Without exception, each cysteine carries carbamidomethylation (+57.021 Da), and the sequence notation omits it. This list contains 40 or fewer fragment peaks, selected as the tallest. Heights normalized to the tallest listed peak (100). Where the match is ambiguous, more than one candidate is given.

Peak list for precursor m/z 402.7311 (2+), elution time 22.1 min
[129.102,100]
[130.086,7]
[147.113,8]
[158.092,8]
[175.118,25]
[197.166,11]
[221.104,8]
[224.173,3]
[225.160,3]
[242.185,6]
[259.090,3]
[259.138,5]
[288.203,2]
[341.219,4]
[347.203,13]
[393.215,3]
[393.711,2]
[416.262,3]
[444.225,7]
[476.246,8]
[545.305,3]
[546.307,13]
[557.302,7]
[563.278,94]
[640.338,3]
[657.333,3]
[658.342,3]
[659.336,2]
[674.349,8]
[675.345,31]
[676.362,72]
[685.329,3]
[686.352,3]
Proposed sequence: KLSEATR (high)
Modified residues: none
Formula: C33H61N11O12
Theoretical neutral mass: 803.4501 Da
Precursor error: -3.1 ppm
Bonds covered: 5 of 6
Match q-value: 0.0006
Species: Rattus norvegicus
Measured neutral mass: 803.448 Da
Peak identities:
[129.102,100] unknown
[130.086,7] unknown
[147.113,8] unknown
[158.092,8] y1-NH3
[175.118,25] y1
[197.166,11] unknown
[221.104,8] unknown
[224.173,3] b2-H2O
[225.160,3] b2-NH3
[242.185,6] b2
[259.090,3] unknown
[259.138,5] y2-NH3
[288.203,2] unknown
[341.219,4] unknown
[347.203,13] y3
[393.215,3] unknown
[393.711,2] unknown
[416.262,3] unknown
[444.225,7] unknown
[476.246,8] y4
[545.305,3] unknown
[546.307,13] unknown
[557.302,7] unknown
[563.278,94] y5
[640.338,3] unknown
[657.333,3] unknown
[658.342,3] unknown
[659.336,2] y6-NH3
[674.349,8] unknown
[675.345,31] unknown
[676.362,72] y6
[685.329,3] unknown
[686.352,3] unknown

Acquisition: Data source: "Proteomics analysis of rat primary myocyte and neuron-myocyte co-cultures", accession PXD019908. Biological source: Rattus norvegicus. enzyme=trypsin. Instrument used: Q Exactive.